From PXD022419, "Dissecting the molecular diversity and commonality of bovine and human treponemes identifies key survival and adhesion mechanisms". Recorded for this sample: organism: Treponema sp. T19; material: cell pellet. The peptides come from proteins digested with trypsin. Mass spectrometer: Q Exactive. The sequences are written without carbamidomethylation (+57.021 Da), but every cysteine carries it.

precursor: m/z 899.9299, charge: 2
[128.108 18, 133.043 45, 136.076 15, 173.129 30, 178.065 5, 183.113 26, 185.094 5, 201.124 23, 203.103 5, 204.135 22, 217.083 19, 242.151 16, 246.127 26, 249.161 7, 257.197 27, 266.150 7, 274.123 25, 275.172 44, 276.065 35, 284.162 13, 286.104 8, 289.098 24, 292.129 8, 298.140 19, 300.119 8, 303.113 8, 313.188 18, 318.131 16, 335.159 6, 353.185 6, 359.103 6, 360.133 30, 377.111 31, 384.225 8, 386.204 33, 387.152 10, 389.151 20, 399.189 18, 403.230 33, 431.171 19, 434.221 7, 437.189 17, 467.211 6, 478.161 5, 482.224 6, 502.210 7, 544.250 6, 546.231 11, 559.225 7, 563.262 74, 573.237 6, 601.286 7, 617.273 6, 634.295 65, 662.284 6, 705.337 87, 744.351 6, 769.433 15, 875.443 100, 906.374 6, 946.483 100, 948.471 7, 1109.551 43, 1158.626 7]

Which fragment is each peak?
y2 (204.135); y3 (275.172); y4 (403.230); y5 (563.262); y6 (634.295); y7 (705.337); y9 (875.443); y10 (946.483); y11 (1109.551); b2 (201.124); y4-NH3 (386.204); y5-NH3 (546.231); y6-NH3 (617.273); b2-H2O (183.113); b3-H2O (284.162); b4-H2O (399.189); b5-H2O (559.225); a2 (173.129); internal TT-H2O (185.094); internal TT (203.103); internal TD (217.083); internal AGI (242.151); internal CL-CO (246.127); internal CL (274.123); internal DC (276.065); internal CQ (289.098); internal YAG (292.129); internal TTD-H2O (300.119); internal AAC (303.113); internal AGIA (313.188); internal TTD (318.131); internal TDC-H2O (359.103); internal ACQ (360.133); internal TDC (377.111); internal DCL (389.151); internal AACQ (431.171); internal CLY (437.189); internal TTDC (478.161); imm C(cam) (133.043); imm Y (136.076)

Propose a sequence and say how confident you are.
1) VTTDCLYAGIAACQAGK [0.99]

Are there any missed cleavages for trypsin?
Count: 0.

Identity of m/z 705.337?
The m/z 705.337 peak is y7, meaning the last 7 residues (AACQAGK), charge 1+.

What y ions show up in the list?
y2, y3, y4, y5, y6, y7, y9, y10 and y11.